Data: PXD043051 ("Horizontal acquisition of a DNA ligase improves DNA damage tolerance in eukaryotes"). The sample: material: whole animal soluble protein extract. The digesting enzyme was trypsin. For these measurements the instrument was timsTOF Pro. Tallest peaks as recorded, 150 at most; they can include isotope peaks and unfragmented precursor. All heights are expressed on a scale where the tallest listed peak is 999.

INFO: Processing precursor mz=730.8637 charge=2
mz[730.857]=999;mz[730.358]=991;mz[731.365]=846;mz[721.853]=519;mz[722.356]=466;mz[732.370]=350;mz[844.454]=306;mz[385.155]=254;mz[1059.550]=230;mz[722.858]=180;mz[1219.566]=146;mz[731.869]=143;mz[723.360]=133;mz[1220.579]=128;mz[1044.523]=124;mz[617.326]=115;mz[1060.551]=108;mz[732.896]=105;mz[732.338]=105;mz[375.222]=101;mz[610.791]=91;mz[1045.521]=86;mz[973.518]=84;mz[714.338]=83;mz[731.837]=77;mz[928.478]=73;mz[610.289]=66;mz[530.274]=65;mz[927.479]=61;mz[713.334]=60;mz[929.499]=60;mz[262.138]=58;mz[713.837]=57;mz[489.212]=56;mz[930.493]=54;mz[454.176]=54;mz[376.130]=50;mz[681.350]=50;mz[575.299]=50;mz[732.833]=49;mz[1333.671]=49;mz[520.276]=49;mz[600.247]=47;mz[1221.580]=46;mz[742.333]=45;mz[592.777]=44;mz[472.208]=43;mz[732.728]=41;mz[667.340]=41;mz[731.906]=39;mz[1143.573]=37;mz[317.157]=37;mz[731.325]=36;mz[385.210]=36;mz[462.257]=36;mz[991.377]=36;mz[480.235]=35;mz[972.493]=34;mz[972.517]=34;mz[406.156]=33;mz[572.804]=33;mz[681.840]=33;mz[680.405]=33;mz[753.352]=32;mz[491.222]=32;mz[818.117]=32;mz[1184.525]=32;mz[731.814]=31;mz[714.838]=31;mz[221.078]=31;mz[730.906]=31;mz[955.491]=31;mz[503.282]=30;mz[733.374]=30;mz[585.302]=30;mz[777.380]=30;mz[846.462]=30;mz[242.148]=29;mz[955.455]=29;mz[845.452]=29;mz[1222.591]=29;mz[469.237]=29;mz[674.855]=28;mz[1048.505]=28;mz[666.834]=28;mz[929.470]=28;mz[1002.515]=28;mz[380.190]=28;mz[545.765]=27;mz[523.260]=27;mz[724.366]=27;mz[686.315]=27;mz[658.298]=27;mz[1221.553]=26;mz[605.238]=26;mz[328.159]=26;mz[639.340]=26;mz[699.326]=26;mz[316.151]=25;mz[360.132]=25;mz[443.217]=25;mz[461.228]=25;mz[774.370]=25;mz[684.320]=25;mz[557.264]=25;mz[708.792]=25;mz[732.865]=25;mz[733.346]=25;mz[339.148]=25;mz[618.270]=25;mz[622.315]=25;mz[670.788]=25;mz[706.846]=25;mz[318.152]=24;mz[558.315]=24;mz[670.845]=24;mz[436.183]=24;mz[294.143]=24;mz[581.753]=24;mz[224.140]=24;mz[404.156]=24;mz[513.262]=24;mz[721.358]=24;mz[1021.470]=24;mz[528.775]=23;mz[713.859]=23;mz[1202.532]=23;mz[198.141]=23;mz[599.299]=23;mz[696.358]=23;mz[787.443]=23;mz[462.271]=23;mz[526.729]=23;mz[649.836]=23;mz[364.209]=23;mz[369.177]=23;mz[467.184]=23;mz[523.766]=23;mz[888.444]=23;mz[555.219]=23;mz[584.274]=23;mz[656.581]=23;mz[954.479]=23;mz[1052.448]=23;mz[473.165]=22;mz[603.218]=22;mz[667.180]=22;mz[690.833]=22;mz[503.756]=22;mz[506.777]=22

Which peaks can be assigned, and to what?
| m/z | ion |
|---|---|
| 262.138 | y2 |
| 375.222 | y3 |
| 503.282 | y4 |
| 617.326 | y5 |
| 844.454 | y7 |
| 972.517 | y8 |
| 1059.550 | y9 |
| 530.274 | y9^2+ |
| 1219.566 | y10 |
| 610.289 | y10^2+ |
| 666.834 | y11^2+ |
| 242.148 | b2 |
| 489.212 | b4 |
| 714.338 | y6-NH3 |
| 955.491 | y8-NH3 |
| 1202.532 | y10-NH3 |
| 224.140 | b2-H2O |
| 385.155 | b3-NH3 |
| 600.247 | b5-NH3 |
| 713.334 | b6-NH3 |
| 721.853 | parent-H2O^2+ |
| 730.857 | parent^2+ |
| 376.130 | C[Carbamidomethyl]SQ internal |
| 610.791 | y10^2+ iso1 |
| 667.340 | y11^2+ iso1 |
| 722.356 | parent-H2O^2+ iso1 |
| 722.858 | parent-H2O^2+ iso2 |
| 723.360 | parent-H2O^2+ iso3 |
| 731.365 | parent^2+ iso1 |
| 731.869 | parent^2+ iso2 |
| 845.452 | y7 iso1 |
| 846.462 | y7 iso2 |
| 1060.551 | y9 iso1 |
| 1220.579 | y10 iso1 |
| 1221.580 | y10 iso2 |
| 1222.591 | y10 iso3 |

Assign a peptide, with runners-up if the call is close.
QIC[Carbamidomethyl]SQLNNQLDK [firm, 99%]

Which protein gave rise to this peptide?
Rab-GAP TBC domain-containing protein (EDS130_LOCUS21257, A0A814QU55, Adineta ricciae), residues 863 to 874; the same sequence is also encoded elsewhere (other genes: 10).

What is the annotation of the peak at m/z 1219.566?
m/z 1219.566 is labelled y10, which refers to the last 10 residues (CSQLNNQLDK), charge 1+.